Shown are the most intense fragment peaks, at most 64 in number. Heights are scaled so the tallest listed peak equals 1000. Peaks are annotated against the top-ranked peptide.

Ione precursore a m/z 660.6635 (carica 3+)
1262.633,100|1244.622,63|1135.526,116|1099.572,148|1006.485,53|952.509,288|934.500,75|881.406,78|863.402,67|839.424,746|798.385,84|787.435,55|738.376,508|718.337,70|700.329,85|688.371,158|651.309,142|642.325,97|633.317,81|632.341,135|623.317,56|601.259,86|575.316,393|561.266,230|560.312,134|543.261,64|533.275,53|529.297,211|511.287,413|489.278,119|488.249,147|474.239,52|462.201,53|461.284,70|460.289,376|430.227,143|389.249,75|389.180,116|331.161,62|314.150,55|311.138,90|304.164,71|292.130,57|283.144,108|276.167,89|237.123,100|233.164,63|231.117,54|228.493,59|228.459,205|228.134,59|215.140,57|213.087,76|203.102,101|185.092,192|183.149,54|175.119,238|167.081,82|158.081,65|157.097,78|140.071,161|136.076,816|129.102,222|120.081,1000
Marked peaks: 120.08 -> imm. F; 129.10 -> int(GV-CO); 136.08 -> imm. Y; 157.10 -> int(GV); 167.08 -> int(PS-H2O); 175.12 -> y1; 185.09 -> int(PS); 203.10 -> a2; 213.09 -> b2-H2O; 215.14 -> int(LT); 276.17 -> y2; 283.14 -> int(YF-CO); 292.13 -> int(SFG); 304.16 -> int(FGV); 311.14 -> int(YF); 389.18 -> int(PSFG); 389.25 -> y3; 460.29 -> y4; 488.25 -> int(PSFGV); 575.32 -> y5; 601.26 -> b6-H2O; 623.32 -> y10-NH3++; 651.31 -> int(PSFGVY); 700.33 -> b7-H2O; 718.34 -> b7; 738.38 -> y6; 839.42 -> y7; 863.40 -> b8-H2O; 881.41 -> b8; 934.50 -> y8-H2O; 952.51 -> y8; 1099.57 -> y9; 1244.62 -> y10-H2O; 1262.63 -> y10
Proposed peptides:
  ETPSFGVYFLTYDALTR (very strong)
Monoisotopic mass: 1978.9676 Da; Error: +0.5 ppm; Intensity explained: 68%; Bonds covered: 10 of 16; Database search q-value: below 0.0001; Protein's organism: Homo sapiens; Observed mass: 1978.969 Da

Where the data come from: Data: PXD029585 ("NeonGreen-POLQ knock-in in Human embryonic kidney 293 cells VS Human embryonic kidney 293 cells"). The biological material was derived from Homo sapiens. Sample details: strain: HEK-293T; material: nuclear extract; extract: mNeonGreen-Trap immunoprecipitation. Protease used: trypsin. How were the spectra acquired? On Orbitrap Exploris 480, using HCD.